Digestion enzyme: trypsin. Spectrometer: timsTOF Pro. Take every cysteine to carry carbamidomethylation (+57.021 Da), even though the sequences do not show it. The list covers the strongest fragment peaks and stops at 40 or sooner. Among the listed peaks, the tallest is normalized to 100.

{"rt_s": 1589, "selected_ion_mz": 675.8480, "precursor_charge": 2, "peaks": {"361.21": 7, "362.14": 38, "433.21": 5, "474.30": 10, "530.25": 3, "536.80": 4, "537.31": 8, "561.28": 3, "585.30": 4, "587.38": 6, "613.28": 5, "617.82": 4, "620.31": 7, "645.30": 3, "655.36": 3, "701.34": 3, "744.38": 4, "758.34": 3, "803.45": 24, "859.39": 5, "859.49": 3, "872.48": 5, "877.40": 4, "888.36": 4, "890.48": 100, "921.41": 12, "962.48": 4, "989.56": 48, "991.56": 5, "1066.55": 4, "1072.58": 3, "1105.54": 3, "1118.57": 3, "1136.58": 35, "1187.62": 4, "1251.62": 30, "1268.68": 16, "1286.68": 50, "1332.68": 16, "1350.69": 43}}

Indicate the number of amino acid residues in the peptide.
12 residues.

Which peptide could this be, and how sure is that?
VDM[Oxidation]VSESLIDVK - 99%

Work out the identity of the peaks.
361.21 (y3), 362.14 (b3), 474.30 (y4), 587.38 (y5), 613.28 (b6-CH4SO), 803.45 (y7), 859.39 (b8-H2O), 872.48 (y8-H2O), 877.40 (b8), 890.48 (y8), 989.56 (y9), 1118.57 (y10-H2O), 1136.58 (y10), 1187.62 (y11-CH4SO), 1251.62 (y11), 1350.69 (precursor)

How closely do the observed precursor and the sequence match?
Calc. m/z 675.8447, error +4.9 ppm.

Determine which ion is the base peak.
The signal at m/z 890.48 corresponds to y8, namely the last 8 residues (SESLIDVK), charge 1+.

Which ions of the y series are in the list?
y3, y4, y5, y7, y8, y9, y10 and y11.

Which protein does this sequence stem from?
Hematopoietic prostaglandin D synthase (AM587_10017141, A0A0W8BY62), residues 127 to 138 (not unique: other genes encoding it, 1).